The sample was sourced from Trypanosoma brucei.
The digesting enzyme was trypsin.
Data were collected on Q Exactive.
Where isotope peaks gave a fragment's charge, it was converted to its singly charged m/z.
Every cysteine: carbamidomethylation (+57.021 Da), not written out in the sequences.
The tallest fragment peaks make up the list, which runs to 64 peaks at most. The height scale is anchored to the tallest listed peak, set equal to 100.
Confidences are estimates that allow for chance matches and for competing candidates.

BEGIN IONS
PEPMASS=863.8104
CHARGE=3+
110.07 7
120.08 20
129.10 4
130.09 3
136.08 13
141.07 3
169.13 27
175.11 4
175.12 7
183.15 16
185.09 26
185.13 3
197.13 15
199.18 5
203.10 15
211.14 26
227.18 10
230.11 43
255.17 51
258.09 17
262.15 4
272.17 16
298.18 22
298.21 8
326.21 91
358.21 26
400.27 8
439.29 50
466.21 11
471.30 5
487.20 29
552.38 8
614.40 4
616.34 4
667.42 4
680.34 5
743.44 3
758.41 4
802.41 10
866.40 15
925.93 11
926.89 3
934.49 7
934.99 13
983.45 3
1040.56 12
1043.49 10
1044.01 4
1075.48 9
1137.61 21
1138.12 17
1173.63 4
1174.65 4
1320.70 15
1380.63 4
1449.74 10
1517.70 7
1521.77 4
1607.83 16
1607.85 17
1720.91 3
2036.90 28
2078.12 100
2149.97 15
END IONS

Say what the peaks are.
175.12 y(1)+
272.17 y(2)+
400.27 y(3)+
614.40 y(5)+
743.44 y(6)+
1173.63 y(10)+
1320.70 y(11)+
1449.74 y(12)+
1607.83 y(14)+
1720.91 y(15)+
934.49 y(16)++
2078.12 y(18)+
1137.61 y(20)++
203.10 b(2)+
185.09 b(2)-H2O+
298.18 b(3)-H2O+
175.11 a(2)+
358.21 int(PLF)
471.30 int(PLFL)
667.42 int(PVPLFL)
120.08 Imm-F
934.99 y(16)++ M+1

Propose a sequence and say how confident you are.
TTIPVPLFLSAEFTTDLETLKPR, 99%

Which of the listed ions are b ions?
b2.

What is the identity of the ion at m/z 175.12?
It is y(1)+ at m/z 175.12: the last residue (R), charge 1+.

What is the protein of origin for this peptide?
Paraflagellar rod component (Tb08.30K1.530, Q57TU7), residues 494 to 516.